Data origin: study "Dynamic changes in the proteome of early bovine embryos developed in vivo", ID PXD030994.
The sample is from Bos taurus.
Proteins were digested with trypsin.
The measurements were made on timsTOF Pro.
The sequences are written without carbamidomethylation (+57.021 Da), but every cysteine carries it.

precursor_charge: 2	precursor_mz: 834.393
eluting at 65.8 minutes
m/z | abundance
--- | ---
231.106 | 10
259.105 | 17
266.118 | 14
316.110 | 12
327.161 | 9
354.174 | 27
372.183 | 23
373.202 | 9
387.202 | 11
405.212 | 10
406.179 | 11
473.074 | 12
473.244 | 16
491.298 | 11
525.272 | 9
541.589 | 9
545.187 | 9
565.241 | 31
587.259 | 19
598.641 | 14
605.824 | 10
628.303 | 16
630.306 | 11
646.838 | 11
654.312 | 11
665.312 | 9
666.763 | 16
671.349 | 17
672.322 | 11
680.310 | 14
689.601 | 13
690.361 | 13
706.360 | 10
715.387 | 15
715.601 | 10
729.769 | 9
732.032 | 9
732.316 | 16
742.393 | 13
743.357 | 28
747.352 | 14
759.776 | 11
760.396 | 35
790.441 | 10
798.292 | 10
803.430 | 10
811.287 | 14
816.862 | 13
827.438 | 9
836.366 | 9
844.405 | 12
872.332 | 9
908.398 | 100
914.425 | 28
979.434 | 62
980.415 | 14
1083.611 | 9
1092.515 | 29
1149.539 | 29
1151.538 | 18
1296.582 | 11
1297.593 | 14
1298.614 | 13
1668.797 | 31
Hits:
- GNSIFGLAPM(+15.99)VSDTDK	probable, 90%
Elemental formula: C71H114N18O26S; Matched intensity: 42%; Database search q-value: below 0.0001; Organism: Bos taurus; Precursor neutral mass: 1666.771 Da
Explained peaks: a3 (231.106), b3 (259.105), b4-H2O (354.174), b4 (372.183), SIFG internal (405.212), y5 (565.241), b7-H2O (671.349), b7-NH3 (672.322), b8-H2O (742.393), y7-CH4SO (747.352), b8 (760.396), y8-CH4SO (844.405), y8 (908.398), y9 (979.434), y10 (1092.515), y11 (1149.539)